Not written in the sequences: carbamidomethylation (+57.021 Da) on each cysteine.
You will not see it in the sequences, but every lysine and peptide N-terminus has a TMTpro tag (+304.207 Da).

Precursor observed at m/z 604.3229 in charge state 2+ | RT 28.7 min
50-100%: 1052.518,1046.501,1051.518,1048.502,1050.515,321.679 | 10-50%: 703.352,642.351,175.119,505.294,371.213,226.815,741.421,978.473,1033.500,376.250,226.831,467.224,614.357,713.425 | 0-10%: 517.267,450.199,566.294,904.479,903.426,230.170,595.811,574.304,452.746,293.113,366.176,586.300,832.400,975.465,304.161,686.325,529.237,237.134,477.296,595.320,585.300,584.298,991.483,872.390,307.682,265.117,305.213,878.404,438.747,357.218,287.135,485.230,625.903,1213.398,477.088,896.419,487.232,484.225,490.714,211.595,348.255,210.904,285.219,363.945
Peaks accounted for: 175.12 (y1+ +R) | 304.16 (y2+ +E) | 467.22 (y3+ +Y) | 566.29 (y4+ +V) | 703.35 (y5+ +H) | 832.40 (y6+ +E) | 376.25 (b1+ +A) | 505.29 (b2+ +E) | 642.35 (b3+ +H) | 741.42 (b4+ +V) | 371.21 (b4++) | 904.48 (b5+ +Y) | 452.75 (b5++) | 517.27 (b6++ +E) | 287.14 (y2-NH3+) | 450.20 (y3-NH3+) | 686.33 (y5-NH3+) | 348.26 (a1+) | 477.30 (a2+) | 614.36 (a3+) | 713.43 (a4+) | 595.32 (prec-H2O++) | 595.81 (prec-NH3++) | 366.18 (internal EHV) | 529.24 (internal EHVY) | 305.21 (intact tag)
Interpretation: AEHVYER
Probability: 0.99
Not ruled out: -
PTMs: only the fixed ones
Chemical formula: C47[13C]7H83N13[15N]2O16
Monoisotopic mass: 1206.6318 Da
Share of listed intensity explained: 33%
Backbone bonds with an ion: 6 of 6
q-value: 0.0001
From protein: Elongation factor G 1 (fusA1, Q6MJ13)
Location: 498-504
Organism: Bdellovibrio bacteriovorus
Stretches of unproven order: none

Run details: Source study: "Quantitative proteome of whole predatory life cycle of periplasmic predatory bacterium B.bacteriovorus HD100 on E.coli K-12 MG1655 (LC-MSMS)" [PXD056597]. Species: Bdellovibrio bacteriovorus HD100. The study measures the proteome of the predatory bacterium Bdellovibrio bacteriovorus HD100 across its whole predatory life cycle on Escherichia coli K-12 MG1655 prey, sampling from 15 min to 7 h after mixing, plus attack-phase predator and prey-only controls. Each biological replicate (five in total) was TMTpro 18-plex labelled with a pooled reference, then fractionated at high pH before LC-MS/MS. Sample details: strain: HD100 and K-12 MG1655; material: cell pellet; genotype: wild type; medium: Ca/HEPES buffer. Peptides were produced with trypsin as the protease. Analysis was carried out on Orbitrap Fusion Lumos.